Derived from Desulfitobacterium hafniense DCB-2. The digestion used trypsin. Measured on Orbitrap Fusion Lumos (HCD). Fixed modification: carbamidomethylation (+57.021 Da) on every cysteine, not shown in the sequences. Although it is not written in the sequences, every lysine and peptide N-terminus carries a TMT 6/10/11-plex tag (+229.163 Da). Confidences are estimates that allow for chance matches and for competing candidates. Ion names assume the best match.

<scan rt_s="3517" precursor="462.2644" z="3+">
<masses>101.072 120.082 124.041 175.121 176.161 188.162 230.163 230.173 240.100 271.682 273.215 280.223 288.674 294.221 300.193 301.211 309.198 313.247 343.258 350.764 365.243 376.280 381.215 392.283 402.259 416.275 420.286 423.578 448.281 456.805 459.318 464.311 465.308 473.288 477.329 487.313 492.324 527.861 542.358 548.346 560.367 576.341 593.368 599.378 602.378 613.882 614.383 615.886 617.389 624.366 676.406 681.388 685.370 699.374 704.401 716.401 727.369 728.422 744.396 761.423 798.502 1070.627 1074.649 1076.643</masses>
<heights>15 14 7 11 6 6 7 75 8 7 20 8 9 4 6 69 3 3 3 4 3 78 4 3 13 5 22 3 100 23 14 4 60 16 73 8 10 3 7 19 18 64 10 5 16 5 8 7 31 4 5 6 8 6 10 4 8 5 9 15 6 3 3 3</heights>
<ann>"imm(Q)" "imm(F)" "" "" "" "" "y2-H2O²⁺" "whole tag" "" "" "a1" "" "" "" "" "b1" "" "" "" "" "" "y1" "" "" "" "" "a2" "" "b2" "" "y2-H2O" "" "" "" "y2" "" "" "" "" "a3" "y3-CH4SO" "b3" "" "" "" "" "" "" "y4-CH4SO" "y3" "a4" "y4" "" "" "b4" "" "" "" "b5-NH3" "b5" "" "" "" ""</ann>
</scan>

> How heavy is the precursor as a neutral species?
Subtract 1.00728 from the m/z and multiply the result by 3: 1383.771 Da.

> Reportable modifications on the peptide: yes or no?
Yes, as follows: oxidation on M6.

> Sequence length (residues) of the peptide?
Its length is 8 residues.

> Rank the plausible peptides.
AFQQGM[+15.9949]TK - firm

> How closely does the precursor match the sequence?
Expected m/z 462.2601; deviation +9.2 ppm.

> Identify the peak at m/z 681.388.
m/z 681.388 corresponds to y4, i.e. the last 4 residues (GMTK), charge 1+.

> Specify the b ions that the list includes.
b1, b2, b3, b4 and b5.